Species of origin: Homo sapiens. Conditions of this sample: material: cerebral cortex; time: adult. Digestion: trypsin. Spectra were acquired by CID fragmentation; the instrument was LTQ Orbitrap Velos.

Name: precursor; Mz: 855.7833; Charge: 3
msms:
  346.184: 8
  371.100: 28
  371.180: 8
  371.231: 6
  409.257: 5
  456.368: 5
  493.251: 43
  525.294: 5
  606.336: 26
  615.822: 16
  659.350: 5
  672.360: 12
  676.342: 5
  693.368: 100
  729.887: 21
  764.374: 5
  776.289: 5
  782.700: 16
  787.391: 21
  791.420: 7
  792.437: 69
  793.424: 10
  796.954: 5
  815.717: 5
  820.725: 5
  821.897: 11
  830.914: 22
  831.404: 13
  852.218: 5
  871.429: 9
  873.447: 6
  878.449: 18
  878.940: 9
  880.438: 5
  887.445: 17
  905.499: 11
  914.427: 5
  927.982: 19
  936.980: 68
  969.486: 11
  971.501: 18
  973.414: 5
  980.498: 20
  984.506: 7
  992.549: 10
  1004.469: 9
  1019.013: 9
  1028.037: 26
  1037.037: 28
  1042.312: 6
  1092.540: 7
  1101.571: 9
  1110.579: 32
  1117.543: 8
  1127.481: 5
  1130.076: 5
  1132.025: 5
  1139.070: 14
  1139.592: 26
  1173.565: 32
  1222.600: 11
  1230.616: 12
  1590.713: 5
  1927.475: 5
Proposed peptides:
  PTGAFGKETDLLLDDSLVSIFGNR - 0.99
PTMs: none | Chemical formula: C114H181N29O38 | Theoretical neutral mass: 2564.3122 Da | Intensity explained: 71% | Backbone bonds with an ion: 14 of 23 | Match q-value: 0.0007 | Protein match: Peroxiredoxin-5, mitochondrial (PRDX5, P30044) | Protein's organism: Homo sapiens | Observed mass: 2564.328 Da
What each peak is: y3 = 346.184, y4 = 493.251, y5 = 606.336, b12++ = 615.822, b7 = 659.350, b13++ = 672.360, y6-NH3 = 676.342, y6 = 693.368, b14++ = 729.887, b15++ = 787.391, y7 = 792.437, b16-H2O++ = 821.897, b16++ = 830.914, b9-H2O = 871.429, b17-H2O++ = 878.449, b17-NH3++ = 878.940, b17++ = 887.445, b18-H2O++ = 927.982, b18++ = 936.980, b19-H2O++ = 971.501, b19++ = 980.498, y9 = 992.549, b10 = 1004.469, b20-H2O++ = 1028.037, b20++ = 1037.037, b21-H2O++ = 1101.571, b21++ = 1110.579, b11 = 1117.543, b22-H2O++ = 1130.076, b22++ = 1139.070, y11 = 1222.600, b12 = 1230.616